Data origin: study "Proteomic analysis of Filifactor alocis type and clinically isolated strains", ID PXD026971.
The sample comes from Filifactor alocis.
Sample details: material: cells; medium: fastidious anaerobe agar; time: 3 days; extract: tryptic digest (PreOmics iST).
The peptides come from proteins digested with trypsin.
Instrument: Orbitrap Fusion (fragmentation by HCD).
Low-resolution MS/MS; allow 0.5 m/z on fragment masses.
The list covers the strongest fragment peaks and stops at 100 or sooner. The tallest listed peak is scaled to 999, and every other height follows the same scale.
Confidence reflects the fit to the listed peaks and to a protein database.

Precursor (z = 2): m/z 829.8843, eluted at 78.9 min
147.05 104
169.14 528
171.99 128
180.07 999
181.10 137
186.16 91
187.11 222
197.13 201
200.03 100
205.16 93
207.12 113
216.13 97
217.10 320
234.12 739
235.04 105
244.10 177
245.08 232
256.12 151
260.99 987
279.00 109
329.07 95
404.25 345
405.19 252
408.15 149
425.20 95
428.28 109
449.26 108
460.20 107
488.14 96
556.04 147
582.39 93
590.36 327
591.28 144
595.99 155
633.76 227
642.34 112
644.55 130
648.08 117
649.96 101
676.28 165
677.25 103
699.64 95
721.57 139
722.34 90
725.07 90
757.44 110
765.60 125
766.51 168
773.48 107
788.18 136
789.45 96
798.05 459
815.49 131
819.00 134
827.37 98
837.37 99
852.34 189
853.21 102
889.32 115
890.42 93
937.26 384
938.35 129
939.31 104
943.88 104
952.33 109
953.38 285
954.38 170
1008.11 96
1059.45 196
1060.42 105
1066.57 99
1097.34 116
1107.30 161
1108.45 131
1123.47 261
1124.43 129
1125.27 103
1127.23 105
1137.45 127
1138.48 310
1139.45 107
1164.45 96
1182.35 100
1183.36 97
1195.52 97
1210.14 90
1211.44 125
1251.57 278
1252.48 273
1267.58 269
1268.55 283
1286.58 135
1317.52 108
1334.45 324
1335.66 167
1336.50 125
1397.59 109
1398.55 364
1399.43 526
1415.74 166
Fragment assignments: y1 = 147.05 | y2 = 234.12 | y4 = 404.25 | y5 = 590.36 | y7 = 852.34 | y8 = 953.38 | y9 = 1066.57 | y10 = 1123.47 | y12 = 1267.58 | y13 = 1398.55 | y14++ = 773.48 | b2 = 260.99 | b4 = 449.26 | y2-H2O = 216.13 | y2-NH3 = 217.10 | y5 13C = 591.28 | y7 13C = 853.21 | y8 13C = 954.38 | y10 13C = 1124.43
Sequence: LM(ox)MGSGLTDM(ox)WGISK, likely, 75% or LM(ox)M(ox)GSGLTDMWGISK, long shot, 25%
These differ only in where the modification sits.
Organism: Filifactor alocis
Neutral mass: 1657.754 Da